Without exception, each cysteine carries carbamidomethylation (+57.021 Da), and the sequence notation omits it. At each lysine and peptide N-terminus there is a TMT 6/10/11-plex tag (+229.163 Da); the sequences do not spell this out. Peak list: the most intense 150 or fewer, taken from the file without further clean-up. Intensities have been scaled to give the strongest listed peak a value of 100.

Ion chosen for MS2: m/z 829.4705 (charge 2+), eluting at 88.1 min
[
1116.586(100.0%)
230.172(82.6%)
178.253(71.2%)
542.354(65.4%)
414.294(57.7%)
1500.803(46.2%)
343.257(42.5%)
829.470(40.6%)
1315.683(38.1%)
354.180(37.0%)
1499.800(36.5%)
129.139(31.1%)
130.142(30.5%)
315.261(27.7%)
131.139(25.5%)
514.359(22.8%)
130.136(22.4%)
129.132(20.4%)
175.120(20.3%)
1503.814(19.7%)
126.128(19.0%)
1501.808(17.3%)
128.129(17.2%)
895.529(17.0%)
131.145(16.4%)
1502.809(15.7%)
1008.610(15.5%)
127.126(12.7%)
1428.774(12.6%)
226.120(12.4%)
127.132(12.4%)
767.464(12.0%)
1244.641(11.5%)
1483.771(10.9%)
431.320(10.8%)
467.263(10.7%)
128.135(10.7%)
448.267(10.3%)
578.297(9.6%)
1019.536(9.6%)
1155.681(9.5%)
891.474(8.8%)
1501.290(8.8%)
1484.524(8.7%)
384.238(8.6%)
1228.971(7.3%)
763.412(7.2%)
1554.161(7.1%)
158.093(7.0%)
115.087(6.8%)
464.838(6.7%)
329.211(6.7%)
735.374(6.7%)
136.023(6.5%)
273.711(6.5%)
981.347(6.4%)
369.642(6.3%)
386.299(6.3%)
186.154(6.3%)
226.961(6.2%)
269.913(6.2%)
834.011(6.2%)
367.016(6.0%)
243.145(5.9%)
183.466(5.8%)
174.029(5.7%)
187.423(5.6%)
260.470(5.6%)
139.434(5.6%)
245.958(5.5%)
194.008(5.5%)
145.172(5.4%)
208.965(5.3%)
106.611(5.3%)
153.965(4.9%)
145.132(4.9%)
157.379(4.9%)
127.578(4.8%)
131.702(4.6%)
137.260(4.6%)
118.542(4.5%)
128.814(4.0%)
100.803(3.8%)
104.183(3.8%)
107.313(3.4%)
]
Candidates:
1. LAQPQQLFAQER (prob. 0.99)
Modifications: only the fixed ones
Chemical formula: C71[13C]4H121N20[15N]O21
Calculated monoisotopic mass: 1656.9150 Da
Precursor mass error: +6.9 ppm
Bonds covered: 9 of 11
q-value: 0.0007
Source protein: Peptide chain release factor 3 (prfC, B8G1M0)
Species: Desulfitobacterium hafniense
Precursor neutral mass: 1656.926 Da
Matched peaks:
| m/z | ion |
|---|---|
| 126.128 | reporter ion |
| 127.126 | reporter ion |
| 127.132 | reporter ion |
| 128.129 | reporter ion |
| 128.135 | reporter ion |
| 129.132 | reporter ion |
| 129.139 | reporter ion |
| 130.136 | reporter ion |
| 130.142 | reporter ion |
| 131.139 | reporter ion |
| 131.145 | reporter ion |
| 158.093 | y1-NH3 |
| 175.120 | y1 |
| 226.120 | int QP |
| 230.172 | cleaved tag |
| 315.261 | a1 |
| 343.257 | b1 |
| 354.180 | int QPQ |
| 386.299 | a2 |
| 414.294 | b2 |
| 467.263 | int PQQL |
| 514.359 | a3 |
| 542.354 | b3 |
| 763.412 | y6 |
| 767.464 | b5 |
| 829.470 | parent^2+ |
| 891.474 | y7 |
| 895.529 | b6 |
| 1008.610 | b7 |
| 1019.536 | y8 |
| 1116.586 | y9 |
| 1155.681 | b8 |
| 1244.641 | y10 |
| 1315.683 | y11 |

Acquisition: The sample under study is from Desulfitobacterium hafniense DCB-2. Sample details: strain: DCB-2; material: cells; extract: OFF-Gel peptide fraction; fraction: 08. The protease used was trypsin. Instrument = Orbitrap Fusion Lumos; fragmentation = HCD.